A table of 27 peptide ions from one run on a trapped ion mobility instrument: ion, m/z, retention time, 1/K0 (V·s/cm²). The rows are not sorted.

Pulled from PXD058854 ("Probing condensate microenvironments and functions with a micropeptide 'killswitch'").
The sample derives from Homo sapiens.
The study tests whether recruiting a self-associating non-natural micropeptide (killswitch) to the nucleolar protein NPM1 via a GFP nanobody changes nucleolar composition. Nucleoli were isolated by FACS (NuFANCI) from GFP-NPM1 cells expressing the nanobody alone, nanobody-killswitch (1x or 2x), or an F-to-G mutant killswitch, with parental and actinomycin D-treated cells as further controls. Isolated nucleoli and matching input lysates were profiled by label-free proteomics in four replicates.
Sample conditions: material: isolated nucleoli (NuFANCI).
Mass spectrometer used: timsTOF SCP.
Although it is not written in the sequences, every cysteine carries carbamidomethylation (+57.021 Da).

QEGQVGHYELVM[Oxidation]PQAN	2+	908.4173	34.7	1.086
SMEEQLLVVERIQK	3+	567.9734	39.1	0.841
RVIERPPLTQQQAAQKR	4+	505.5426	15.0	0.824
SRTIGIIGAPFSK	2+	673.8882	35.7	0.989
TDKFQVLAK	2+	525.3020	21.5	0.872
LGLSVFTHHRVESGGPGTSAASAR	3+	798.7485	27.7	0.992
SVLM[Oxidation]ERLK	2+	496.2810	18.0	0.844
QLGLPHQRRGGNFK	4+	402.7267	15.4	0.765
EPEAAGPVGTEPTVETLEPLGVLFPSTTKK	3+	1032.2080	56.0	1.216
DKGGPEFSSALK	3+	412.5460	22.7	0.725
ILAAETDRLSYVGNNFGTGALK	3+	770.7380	40.3	0.947
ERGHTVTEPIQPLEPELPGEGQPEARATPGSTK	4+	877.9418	33.1	1.063
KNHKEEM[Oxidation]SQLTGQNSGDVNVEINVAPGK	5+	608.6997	26.0	0.883
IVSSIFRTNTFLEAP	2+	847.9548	49.8	1.083
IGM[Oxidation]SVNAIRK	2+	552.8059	14.7	0.879
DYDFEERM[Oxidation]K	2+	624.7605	16.9	0.915
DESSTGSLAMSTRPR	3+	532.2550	18.7	0.854
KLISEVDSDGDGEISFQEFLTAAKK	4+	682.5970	46.9	0.907
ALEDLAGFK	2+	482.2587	34.5	0.802
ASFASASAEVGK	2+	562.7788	20.3	0.863
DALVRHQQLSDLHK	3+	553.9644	17.6	0.811
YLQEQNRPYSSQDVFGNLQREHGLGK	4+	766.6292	32.6	0.969
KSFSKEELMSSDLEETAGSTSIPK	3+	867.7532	33.2	1.007
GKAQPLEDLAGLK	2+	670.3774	33.0	0.962
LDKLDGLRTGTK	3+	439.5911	18.0	0.754
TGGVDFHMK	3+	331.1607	20.6	0.653
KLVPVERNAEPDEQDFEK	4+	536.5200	23.6	0.841